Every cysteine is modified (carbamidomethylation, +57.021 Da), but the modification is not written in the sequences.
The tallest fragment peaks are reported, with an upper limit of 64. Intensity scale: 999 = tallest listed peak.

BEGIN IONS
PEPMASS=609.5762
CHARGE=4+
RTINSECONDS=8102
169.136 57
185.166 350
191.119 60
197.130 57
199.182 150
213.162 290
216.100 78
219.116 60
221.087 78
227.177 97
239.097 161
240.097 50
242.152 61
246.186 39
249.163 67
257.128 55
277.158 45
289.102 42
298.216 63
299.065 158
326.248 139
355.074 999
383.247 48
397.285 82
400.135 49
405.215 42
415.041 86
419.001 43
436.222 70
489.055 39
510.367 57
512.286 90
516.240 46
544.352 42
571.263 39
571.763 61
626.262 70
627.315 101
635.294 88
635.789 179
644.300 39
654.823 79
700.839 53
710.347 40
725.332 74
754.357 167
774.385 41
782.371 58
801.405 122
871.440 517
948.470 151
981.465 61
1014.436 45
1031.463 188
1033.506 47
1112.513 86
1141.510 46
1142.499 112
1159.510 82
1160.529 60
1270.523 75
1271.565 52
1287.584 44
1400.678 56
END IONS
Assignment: LVLIAFSQYLQQCPFDEHVK (confidence 99%)
Chemical formula: C113H171N27O31S; Bond coverage: 14 of 19; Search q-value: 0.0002; From protein: Albumin (ALB, P02769); Position in protein: 46-65; Species: Bos taurus; Measured neutral mass: 2434.276 Da; Specificity: one end was not made by the enzyme; Order not fixed by the main ion series: L1-V2, I4-A5, F6-Q8, V19-K20
Marked peaks: y(2) (246.186) | y(3) (383.247) | y(4) (512.286) | y(5) (627.315) | y(6) (774.385) | y(7) (871.440) | y(7)(2+) (436.222) | y(8) (1031.463) | y(8)(2+) (516.240) | y(9) (1159.510) | y(10) (1287.584) | y(10)(2+) (644.300) | y(11) (1400.678) | y(11)(2+) (700.839) | y(12)(2+) (782.371) | b(2) (213.162) | b(3) (326.248) | b(5) (510.367) | y(8)-NH3 (1014.436) | y(9)-H2O (1141.510) | y(9)-NH3 (1142.499) | y(9)-H2O(2+) (571.263) | y(9)-NH3(2+) (571.763) | y(10)-H2O(2+) (635.294) | y(10)-NH3(2+) (635.789) | a(2) (185.166) | int AF-CO (191.119) | int LI-CO (199.182) | int SQ (216.100) | int AF (219.116) | int LI (227.177) | int LQ (242.152) | int YL-CO (249.163) | int QQ (257.128) | int YL (277.158) | int LIA (298.216) | int VLIA (397.285) | int QYL (405.215) | int PFDEH (626.262) | int PFDEHV (725.332)

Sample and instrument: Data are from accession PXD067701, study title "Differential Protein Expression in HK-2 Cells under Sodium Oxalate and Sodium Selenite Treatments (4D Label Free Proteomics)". Species: Homo sapiens. Recorded for this sample: strain: HK-2; material: cells; treatment: sodium oxalate. The digesting enzyme was trypsin. The measurements used Q Exactive as the mass spectrometer and HCD for fragmentation.